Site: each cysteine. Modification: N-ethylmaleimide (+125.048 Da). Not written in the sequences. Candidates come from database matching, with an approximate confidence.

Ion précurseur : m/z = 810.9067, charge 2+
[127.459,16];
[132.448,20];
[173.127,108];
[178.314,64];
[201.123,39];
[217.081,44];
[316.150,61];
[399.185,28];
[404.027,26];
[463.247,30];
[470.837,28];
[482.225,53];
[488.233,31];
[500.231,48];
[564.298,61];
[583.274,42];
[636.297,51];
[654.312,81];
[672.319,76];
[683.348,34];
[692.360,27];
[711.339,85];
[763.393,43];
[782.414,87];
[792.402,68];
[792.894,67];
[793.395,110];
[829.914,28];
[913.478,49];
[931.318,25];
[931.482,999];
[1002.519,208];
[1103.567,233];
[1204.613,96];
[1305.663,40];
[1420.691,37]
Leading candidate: SLDTTTAPAAQTGTASK
Est. probability: 99%
Not ruled out: none close
Modifications: none
Molecular formula: C66H113N19O28
Precursor mass error: -0.9 ppm
Share of listed intensity explained: 71%
Bonds covered: 10 of 16
Labelled peaks: 173.127 = a2+, 201.123 = b2+, 217.081 = int DT, 316.150 = b3+, 399.185 = b4-H2O+, 463.247 = y5+, 500.231 = b5-H2O+, 564.298 = y6+, 672.319 = b7-H2O+, 692.360 = y7+, 763.393 = y8+, 913.478 = y10-H2O+, 931.482 = y10+, 1002.519 = y11+, 1103.567 = y12+, 1204.613 = y13+, 1305.663 = y14+, 1420.691 = y15+

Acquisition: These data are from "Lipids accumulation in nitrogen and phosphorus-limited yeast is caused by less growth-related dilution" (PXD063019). The study's record names Yarrowia lipolytica and Rhodotorula toruloides. Conditions of this sample: strain: IFO0880; material: cells; method: label-free data-dependent acquisition, Orbitrap Fusion Lumos. The digesting enzyme was trypsin. Fragmentation method: HCD.